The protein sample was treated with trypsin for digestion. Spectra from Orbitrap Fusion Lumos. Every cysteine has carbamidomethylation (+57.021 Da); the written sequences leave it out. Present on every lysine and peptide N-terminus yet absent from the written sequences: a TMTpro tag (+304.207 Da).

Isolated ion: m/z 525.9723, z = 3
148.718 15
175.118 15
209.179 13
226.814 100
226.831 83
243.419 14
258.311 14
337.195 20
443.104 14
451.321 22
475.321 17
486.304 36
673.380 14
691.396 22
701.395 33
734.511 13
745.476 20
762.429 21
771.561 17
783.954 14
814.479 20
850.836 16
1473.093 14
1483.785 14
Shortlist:
  GLESALSQPLTR	0.99
Formula: C62[13C]7H119N17[15N]2O22
Calculated monoisotopic mass: 1574.8953 Da
Precursor mass error: -0.1 ppm
Explained intensity: 31%
Cleavages seen: 6 of 11
Measured neutral mass: 1574.895 Da
Order taken from the database: G1-L2, E3-S4, S7-Q8, P9-T11
Fragment matches: y1 at 175.118; y4 at 486.304; y6 at 701.395; y7 at 814.479; b2 at 475.321; b4 at 691.396; b5 at 762.429; b4-H2O at 673.380